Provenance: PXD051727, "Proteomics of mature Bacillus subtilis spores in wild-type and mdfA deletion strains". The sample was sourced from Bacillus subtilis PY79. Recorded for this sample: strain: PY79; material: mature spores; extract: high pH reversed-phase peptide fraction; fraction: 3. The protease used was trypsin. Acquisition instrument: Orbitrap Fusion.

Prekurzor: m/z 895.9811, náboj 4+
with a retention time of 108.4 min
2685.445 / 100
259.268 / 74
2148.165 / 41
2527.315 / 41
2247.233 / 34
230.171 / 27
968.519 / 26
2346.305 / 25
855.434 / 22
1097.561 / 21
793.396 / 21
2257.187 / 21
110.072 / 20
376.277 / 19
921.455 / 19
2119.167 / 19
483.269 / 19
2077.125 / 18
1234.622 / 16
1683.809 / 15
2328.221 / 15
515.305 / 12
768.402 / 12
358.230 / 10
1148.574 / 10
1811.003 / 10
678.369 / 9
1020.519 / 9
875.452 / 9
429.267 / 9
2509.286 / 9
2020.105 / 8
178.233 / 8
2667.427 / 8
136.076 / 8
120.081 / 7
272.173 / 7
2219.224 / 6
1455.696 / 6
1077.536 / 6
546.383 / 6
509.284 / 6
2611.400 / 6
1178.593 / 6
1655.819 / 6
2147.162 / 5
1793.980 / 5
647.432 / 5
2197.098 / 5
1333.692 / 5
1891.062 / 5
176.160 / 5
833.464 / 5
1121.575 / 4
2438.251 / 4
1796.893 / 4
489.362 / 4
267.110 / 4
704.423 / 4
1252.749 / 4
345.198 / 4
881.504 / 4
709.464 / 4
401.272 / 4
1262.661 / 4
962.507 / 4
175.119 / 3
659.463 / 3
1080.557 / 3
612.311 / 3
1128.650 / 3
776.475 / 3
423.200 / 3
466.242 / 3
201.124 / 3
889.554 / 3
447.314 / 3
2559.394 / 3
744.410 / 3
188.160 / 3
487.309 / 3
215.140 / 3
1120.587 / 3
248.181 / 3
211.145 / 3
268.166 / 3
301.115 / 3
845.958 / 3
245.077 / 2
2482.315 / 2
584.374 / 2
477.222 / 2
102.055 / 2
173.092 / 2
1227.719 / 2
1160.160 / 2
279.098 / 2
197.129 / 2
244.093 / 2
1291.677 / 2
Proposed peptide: [TMT6plex]-N[Deamidated]GLYDQVTGILK[TMT6plex]EEGAVVHELSGVEPNPR with an M+1 precursor
Certainty: high
Mods: a TMT 6/10/11-plex tag on the N-terminus, deamidation on N1 and a TMT 6/10/11-plex tag on K12; Elemental formula: C152[13C]8H257N39[15N]2O51; Explained intensity: 42%; Bonds covered: 23 of 28; Protein: Probable NADH-dependent butanol dehydrogenase 2 (yugK, O05240); Protein positions: 45-73; Species: Bacillus subtilis; Neutral mass: 3579.895 Da (M+1 peak); Order taken from the database: G2-L3, L11-E13, G23-V24, P26-N27
Labelled peaks: 2148.165: b16, 2247.233: b17, 230.171: tag ion, 968.519: y9, 2346.305: b18, 855.434: y8, 1097.561: y10, 793.396: b5, 110.072: imm. H, 921.455: b6, 483.269: y4, 2077.125: b15, 1234.622: y11, 515.305: b3, 768.402: y7, 678.369: b4, 1020.519: b7, 2020.105: b14, 136.076: imm. Y, 272.173: y2, 1178.593: b9, 1333.692: y12, 1891.062: b13, 1121.575: b8, 345.198: b1, 175.119: y1, 612.311: y5, 466.242: y4-NH3, 487.309: a3, 102.055: imm. E, 1291.677: b10